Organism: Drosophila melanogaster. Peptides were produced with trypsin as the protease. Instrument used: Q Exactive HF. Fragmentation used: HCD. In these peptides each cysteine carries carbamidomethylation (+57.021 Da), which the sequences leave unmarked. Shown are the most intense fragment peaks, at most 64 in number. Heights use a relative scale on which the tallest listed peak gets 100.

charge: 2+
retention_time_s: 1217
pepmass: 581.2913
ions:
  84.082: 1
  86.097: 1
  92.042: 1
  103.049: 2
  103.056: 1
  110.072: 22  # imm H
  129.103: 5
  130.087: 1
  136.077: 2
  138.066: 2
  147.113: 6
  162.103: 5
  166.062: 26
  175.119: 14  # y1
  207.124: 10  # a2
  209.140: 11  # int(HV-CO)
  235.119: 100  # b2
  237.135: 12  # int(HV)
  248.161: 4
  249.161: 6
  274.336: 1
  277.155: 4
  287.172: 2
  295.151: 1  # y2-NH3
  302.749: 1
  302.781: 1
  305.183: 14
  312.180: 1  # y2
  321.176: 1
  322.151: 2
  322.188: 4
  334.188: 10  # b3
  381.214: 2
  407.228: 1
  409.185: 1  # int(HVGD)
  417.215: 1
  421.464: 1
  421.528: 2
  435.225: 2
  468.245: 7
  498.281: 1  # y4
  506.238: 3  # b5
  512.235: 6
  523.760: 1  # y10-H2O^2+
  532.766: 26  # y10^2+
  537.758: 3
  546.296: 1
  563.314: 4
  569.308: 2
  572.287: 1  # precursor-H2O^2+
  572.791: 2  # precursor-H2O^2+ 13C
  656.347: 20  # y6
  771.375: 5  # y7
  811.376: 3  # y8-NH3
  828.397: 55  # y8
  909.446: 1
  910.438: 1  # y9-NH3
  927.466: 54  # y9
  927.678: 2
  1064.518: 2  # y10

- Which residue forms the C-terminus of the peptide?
  Arginine [R].

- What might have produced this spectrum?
  PHVGDSASVHR
Posterior probability: 99%

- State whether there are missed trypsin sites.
  No site was missed.

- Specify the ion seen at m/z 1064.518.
  That's y10 at m/z 1064.518, in other words the last 10 residues (HVGDSASVHR), charge 1+.

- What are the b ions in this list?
  b2, b3 and b5.

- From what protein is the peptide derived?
  Small ribosomal subunit protein uS10 (RpS20, P55828), residues 11 to 21.